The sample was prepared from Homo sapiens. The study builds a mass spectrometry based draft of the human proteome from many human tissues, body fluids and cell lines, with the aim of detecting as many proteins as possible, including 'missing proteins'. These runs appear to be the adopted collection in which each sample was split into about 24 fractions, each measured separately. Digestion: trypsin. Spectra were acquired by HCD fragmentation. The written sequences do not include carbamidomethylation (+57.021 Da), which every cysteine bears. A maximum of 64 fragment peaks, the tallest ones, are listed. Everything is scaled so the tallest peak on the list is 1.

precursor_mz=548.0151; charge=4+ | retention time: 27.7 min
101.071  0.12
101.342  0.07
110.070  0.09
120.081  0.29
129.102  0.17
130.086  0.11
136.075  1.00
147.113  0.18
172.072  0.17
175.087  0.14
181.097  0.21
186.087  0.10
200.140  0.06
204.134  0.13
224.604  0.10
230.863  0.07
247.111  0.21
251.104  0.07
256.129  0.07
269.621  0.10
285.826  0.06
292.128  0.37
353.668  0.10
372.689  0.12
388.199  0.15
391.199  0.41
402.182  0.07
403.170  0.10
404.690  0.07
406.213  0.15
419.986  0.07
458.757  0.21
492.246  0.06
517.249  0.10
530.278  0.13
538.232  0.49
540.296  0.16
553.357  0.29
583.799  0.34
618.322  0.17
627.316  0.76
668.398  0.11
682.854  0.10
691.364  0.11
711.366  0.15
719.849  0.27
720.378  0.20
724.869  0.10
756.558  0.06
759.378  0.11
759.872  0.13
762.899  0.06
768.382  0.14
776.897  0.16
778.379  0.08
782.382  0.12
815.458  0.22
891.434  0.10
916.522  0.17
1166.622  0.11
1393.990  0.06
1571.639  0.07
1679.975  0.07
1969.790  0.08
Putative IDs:
#1 YQVM[Oxidation]VNGQSSYTFDHRIK (high, 99%)
PTMs: oxidation on M4; Molecular formula: C96H145N27O30S; Monoisotopic mass: 2188.0371 Da; Precursor error: -2.7 ppm; Explained intensity: 56%; Organism: Homo sapiens; Order not shown by the fragments: Y1-Q2, V5-N6, G7-Q8, S10-Y11, F13-D14, H15-I17
Ion assignments:
101.071  0.12 <Q immonium>
101.342  0.07 <?>
110.070  0.09 <H immonium>
120.081  0.29 <F immonium>
129.102  0.17 <y1-H2O>
130.086  0.11 <y1-NH3>
136.075  1.00 <Y immonium>
147.113  0.18 <y1>
172.072  0.17 <int(NG)>
175.087  0.14 <?>
181.097  0.21 <?>
186.087  0.10 <int(GQ)>
200.140  0.06 <y3-NH3++>
204.134  0.13 <?>
224.604  0.10 <?>
230.863  0.07 <?>
247.111  0.21 <int(VM[Oxidation])>
251.104  0.07 <int(SY)>
256.129  0.07 <?>
269.621  0.10 <?>
285.826  0.06 <?>
292.128  0.37 <b2>
353.668  0.10 <?>
372.689  0.12 <?>
388.199  0.15 <?>
391.199  0.41 <b3>
402.182  0.07 <?>
403.170  0.10 <?>
404.690  0.07 <?>
406.213  0.15 <?>
419.986  0.07 <?>
458.757  0.21 <y7++>
492.246  0.06 <?>
517.249  0.10 <?>
530.278  0.13 <?>
538.232  0.49 <b4>
540.296  0.16 <?>
553.357  0.29 <y4>
583.799  0.34 <y9++>
618.322  0.17 <?>
627.316  0.76 <y10++>
668.398  0.11 <?>
682.854  0.10 <?>
691.364  0.11 <?>
711.366  0.15 <?>
719.849  0.27 <y12++>
720.378  0.20 <?>
724.869  0.10 <?>
756.558  0.06 <?>
759.378  0.11 <?>
759.872  0.13 <?>
762.899  0.06 <?>
768.382  0.14 <?>
776.897  0.16 <?>
778.379  0.08 <?>
782.382  0.12 <?>
815.458  0.22 <y6>
891.434  0.10 <?>
916.522  0.17 <?>
1166.622  0.11 <?>
1393.990  0.06 <?>
1571.639  0.07 <?>
1679.975  0.07 <?>
1969.790  0.08 <?>